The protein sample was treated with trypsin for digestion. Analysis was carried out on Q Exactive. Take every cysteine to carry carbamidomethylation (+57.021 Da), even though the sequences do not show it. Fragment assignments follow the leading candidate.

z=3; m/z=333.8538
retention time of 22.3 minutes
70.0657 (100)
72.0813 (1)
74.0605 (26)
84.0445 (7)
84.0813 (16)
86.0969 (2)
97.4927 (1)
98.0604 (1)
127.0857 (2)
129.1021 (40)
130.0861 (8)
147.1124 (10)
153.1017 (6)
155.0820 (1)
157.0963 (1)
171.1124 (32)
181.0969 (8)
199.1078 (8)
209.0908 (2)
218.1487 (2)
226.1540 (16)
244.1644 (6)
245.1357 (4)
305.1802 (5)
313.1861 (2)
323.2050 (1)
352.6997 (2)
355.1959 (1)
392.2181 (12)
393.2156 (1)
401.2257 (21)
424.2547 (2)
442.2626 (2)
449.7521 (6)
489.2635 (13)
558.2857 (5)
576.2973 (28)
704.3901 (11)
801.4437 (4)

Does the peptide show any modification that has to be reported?
None.

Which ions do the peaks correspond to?
147.1124 = y1 +K | 74.0605 = y1^2 | 218.1487 = y2 +A | 305.1802 = y3 +S | 392.2181 = y4 +S | 489.2635 = y5 +P | 245.1357 = y5^2 | 576.2973 = y6 +S | 704.3901 = y7 +K | 352.6997 = y7^2 | 801.4437 = y8 +P | 401.2257 = y8^2 | 449.7521 = y9^2 +P | 199.1078 = b2 +TP | 424.2547 = b4 +PK | 129.1021 = y1-H2O | 130.0861 = y1-NH3 | 558.2857 = y6-H2O | 181.0969 = b2-H2O | 171.1124 = a2 | 226.1540 = int. PK | 313.1861 = int. PKS | 323.2050 = int. PPK | 70.0657 = P immonium | 84.0813 = K-NH3 immonium

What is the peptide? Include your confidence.
TPPKSPSSAK - 0.95

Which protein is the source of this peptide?
Microtubule-associated protein tau (MAPT, P57786, Macaca mulatta), residues 249 to 258; number of other genes with the same peptide: 1.

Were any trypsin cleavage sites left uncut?
Missed cleavages: 1; C-terminal to K4.